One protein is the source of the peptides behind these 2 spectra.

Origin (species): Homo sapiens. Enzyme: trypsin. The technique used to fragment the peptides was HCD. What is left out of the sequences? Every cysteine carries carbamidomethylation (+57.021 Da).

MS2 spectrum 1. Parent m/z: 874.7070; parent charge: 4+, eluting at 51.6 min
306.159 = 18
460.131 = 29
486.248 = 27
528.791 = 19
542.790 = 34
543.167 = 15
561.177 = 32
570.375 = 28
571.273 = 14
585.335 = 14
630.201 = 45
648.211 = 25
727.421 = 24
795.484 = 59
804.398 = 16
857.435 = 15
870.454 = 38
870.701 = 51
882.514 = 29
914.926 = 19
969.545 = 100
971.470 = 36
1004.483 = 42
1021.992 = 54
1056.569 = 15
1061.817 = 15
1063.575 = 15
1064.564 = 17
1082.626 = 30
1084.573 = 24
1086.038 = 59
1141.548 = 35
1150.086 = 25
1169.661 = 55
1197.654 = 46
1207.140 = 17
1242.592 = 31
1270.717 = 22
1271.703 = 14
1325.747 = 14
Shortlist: {"SKREQEVNILKKTLEEEAKTHEAQIQEMR": "99%"}
Fragment annotation: 306.16 -> y2 | 486.25 -> b8²⁺ | 542.79 -> b9²⁺ | 571.27 -> y9²⁺ | 727.42 -> b12²⁺ | 804.40 -> y6 | 870.45 -> prec-NH3⁴⁺ | 870.70 -> prec-NH3⁴⁺ isotope | 914.93 -> y15²⁺ | 971.47 -> y16²⁺ | 1004.48 -> y8 | 1021.99 -> y17²⁺ | 1063.58 -> b18²⁺ | 1084.57 -> b9 | 1086.04 -> y18²⁺ | 1141.55 -> y9 | 1150.09 -> y19²⁺ | 1169.66 -> a10 | 1197.65 -> b10 | 1242.59 -> y10 | 1325.75 -> b11

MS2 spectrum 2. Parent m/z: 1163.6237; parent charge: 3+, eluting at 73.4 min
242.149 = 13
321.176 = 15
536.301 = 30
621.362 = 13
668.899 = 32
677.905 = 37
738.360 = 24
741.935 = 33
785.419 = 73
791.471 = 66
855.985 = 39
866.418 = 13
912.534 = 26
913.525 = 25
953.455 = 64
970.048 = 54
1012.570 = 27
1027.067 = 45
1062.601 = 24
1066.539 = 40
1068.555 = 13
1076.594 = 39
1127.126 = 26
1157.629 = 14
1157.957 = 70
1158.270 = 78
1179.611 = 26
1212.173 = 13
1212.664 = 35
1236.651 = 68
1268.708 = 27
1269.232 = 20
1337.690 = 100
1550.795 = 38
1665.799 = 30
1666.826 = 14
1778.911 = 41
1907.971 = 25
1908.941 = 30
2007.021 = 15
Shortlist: {"VRTELADKVTKLQVELDNVTGLLSQSDSKSSK": "99%"}
Fragment annotation: 242.15 -> int(LQ) | 321.18 -> y3 | 536.30 -> y5 | 621.36 -> b11²⁺ | 668.90 -> b12-H2O²⁺ | 677.91 -> b12²⁺ | 738.36 -> y7 | 741.94 -> b13²⁺ | 785.42 -> b7 | 791.47 -> b14²⁺ | 855.99 -> b15²⁺ | 866.42 -> y8 | 912.53 -> b16²⁺ | 913.53 -> b8 | 953.46 -> y9 | 970.05 -> b17²⁺ | 1012.57 -> b9 | 1027.07 -> b18²⁺ | 1066.54 -> y10 | 1076.59 -> b19²⁺ | 1127.13 -> b20²⁺ | 1157.63 -> prec-H2O³⁺ | 1157.96 -> prec-NH3³⁺ | 1179.61 -> y11 | 1212.17 -> b22²⁺ | 1236.65 -> y12 | 1268.71 -> b23²⁺ | 1337.69 -> y13 | 1550.80 -> y15 | 1665.80 -> y16 | 1778.91 -> y17 | 1907.97 -> y18 | 2007.02 -> y19

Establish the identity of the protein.
Myosin-9 (MYH9, P35579).